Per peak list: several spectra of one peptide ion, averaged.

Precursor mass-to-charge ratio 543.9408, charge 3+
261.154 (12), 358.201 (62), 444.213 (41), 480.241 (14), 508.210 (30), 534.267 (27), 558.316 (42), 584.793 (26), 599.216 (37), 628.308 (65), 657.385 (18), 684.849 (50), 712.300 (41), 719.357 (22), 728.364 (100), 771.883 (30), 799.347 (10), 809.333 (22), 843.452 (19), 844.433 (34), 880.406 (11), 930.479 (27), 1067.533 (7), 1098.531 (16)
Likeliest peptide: SSSLSTHSGEVSLPGGK [almost certain, 99%]
PTMs: none | Formula: C67H112N20O27 | Theoretical neutral mass: 1628.8006 Da | Explained intensity: 67% | Order taken from the database: G9-E10, S12-L13, G15-K17
Peak assignments:
261.154 12 y3
358.201 62 y4
444.213 41 unassigned
480.241 14 unassigned
508.210 30 unassigned
534.267 27 y11++
558.316 42 y6
584.793 26 y12++
599.216 37 unassigned
628.308 65 y13++
657.385 18 y7
684.849 50 y14++
712.300 41 unassigned
719.357 22 y15-H2O++
728.364 100 y15++
771.883 30 y16++
799.347 10 unassigned
809.333 22 unassigned
843.452 19 y9
844.433 34 unassigned
880.406 11 unassigned
930.479 27 y10
1067.533 7 y11
1098.531 16 unassigned

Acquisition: Sample organism: Zea mays. Note that fragmentation was by CID.